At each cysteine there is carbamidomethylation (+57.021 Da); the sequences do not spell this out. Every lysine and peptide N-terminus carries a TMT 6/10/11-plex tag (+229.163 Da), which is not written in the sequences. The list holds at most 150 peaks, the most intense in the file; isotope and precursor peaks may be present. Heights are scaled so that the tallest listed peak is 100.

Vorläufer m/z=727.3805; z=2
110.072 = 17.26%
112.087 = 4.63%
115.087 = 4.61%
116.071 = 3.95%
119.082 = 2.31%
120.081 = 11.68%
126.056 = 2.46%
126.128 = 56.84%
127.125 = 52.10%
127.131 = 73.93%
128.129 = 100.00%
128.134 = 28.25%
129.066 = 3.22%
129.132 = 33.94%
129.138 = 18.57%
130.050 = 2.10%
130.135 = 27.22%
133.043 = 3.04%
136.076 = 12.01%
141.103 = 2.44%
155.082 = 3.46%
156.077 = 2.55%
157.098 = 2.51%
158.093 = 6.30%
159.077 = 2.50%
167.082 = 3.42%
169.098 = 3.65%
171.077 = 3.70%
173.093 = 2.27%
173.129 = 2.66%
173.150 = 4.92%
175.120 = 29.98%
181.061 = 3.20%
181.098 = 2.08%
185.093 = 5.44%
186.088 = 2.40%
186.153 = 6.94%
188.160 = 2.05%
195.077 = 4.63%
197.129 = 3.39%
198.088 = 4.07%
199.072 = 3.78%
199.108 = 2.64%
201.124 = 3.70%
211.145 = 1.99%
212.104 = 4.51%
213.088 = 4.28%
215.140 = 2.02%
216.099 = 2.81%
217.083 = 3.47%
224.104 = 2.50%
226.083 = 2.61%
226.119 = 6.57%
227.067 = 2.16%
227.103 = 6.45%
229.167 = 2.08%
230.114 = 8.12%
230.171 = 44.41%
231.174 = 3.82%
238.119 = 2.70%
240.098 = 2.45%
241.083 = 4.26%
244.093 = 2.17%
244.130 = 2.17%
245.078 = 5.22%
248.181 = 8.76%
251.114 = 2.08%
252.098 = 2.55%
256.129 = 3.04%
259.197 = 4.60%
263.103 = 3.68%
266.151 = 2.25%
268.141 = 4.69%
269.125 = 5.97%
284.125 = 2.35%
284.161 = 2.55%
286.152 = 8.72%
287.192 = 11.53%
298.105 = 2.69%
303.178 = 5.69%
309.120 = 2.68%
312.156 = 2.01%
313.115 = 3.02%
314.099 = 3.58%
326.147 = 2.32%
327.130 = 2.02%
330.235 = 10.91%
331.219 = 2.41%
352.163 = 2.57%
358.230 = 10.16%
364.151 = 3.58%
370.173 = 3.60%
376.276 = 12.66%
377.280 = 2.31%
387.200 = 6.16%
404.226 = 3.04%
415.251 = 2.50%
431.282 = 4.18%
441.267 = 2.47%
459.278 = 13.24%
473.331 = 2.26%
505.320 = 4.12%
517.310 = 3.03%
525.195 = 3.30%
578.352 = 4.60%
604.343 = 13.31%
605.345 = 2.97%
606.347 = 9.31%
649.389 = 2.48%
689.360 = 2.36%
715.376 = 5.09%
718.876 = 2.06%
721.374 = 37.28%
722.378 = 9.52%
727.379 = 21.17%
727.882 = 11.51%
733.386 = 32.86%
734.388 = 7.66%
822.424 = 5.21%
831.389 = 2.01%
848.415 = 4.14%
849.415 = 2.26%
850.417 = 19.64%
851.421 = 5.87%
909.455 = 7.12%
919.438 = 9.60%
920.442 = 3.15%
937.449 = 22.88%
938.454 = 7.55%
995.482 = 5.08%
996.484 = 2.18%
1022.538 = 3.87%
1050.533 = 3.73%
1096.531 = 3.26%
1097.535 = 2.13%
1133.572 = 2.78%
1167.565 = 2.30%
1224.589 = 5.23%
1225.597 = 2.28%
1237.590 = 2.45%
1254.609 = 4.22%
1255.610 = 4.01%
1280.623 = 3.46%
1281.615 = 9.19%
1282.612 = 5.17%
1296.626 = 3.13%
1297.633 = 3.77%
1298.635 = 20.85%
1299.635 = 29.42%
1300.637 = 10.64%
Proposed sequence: GATFN(deam)Q(deam)SLTQR
Confidence in the match: 99%
Formula: C59[13C]4H101N16[15N]O22 | Theoretical neutral mass: 1452.7412 Da | Bonds covered: 10 of 10 | From protein: Neuroendocrine secretory protein 55 (Gnas, Q9Z0F1) | Measured neutral mass: 1452.746 Da | Stretches of unproven order: none
Peak identities:
112.087 immonium R-NH3
120.081 immonium F
126.128 reporter
127.125 reporter
127.131 reporter
128.129 reporter
128.134 reporter
129.132 reporter
129.138 reporter
130.135 reporter
155.082 AT-H2O internal
158.093 y1-NH3
173.093 AT internal
173.129 SL-CO internal
175.120 y1
197.129 LT-H2O internal
199.072 Q(deam)S-H2O internal
201.124 SL internal
212.104 TQ-H2O internal
215.140 LT internal
217.083 Q(deam)S internal
230.114 TQ internal
230.171 intact tag
231.174 intact tag isotope
245.078 N(deam)Q(deam) internal
259.197 a1
263.103 FN(deam) internal
286.152 y2-NH3
287.192 b1
303.178 y2
330.235 a2
358.230 b2
364.151 TFN(deam) internal
387.200 y3-NH3
404.226 y3
431.282 a3
441.267 b3-H2O
459.278 b3
517.310 y4
578.352 a4
604.343 y5
605.345 y5 isotope
606.347 b4
715.376 y6-H2O
721.374 b5
722.378 b5 isotope
727.379 prec++
727.882 prec++ isotope
733.386 y6
734.388 y6 isotope
822.424 a6
831.389 y7-NH3
848.415 y7
849.415 y7 isotope
850.417 b6
851.421 b6 isotope
909.455 a7
919.438 b7-H2O
920.442 b7-H2O isotope
937.449 b7
938.454 b7 isotope
995.482 y8
996.484 y8 isotope
1022.538 a8
1050.533 b8
1096.531 y9
1097.535 y9 isotope
1133.572 b9-H2O
1167.565 y10

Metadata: The sample originates from Mus musculus. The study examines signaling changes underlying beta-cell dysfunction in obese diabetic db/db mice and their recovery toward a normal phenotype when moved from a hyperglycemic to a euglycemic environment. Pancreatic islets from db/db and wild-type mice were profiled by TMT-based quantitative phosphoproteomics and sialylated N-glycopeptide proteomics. The sample: strain: C57BL/6J; material: pancreatic islets.